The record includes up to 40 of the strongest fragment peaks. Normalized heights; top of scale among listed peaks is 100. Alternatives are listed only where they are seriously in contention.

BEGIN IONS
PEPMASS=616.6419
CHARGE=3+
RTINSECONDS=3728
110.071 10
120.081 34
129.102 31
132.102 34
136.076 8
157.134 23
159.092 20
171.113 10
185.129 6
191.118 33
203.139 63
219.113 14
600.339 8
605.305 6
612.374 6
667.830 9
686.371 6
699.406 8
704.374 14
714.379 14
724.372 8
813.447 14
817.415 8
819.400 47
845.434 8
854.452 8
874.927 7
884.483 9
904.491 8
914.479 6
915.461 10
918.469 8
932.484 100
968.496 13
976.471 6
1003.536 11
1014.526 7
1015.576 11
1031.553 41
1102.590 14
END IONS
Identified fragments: y7 = 845.434, y8 = 976.471, y11(2+) = 667.830, y12(2+) = 724.372, y13(2+) = 817.415, y14(2+) = 874.927, b7-H2O = 854.452, immonium H = 110.071, immonium F = 120.081, immonium W = 159.092
Matches:
  VDWLTEKMHARDFTV (90%)
PTMs: none | Molecular formula: C83H126N22O24S | Mass error: +0.1 ppm | Matched intensity: 17% | Cleavages seen: 6 of 14 | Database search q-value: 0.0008 | Measured neutral mass: 1846.904 Da

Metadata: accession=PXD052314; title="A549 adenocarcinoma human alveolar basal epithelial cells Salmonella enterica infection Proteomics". The study's record names Escherichia coli and Homo sapiens. The sample: strain: A549; material: cells. Data were acquired on peptides that had not been treated with a protease. Instrument used: Orbitrap Exploris 480. Fragmentation used: HCD.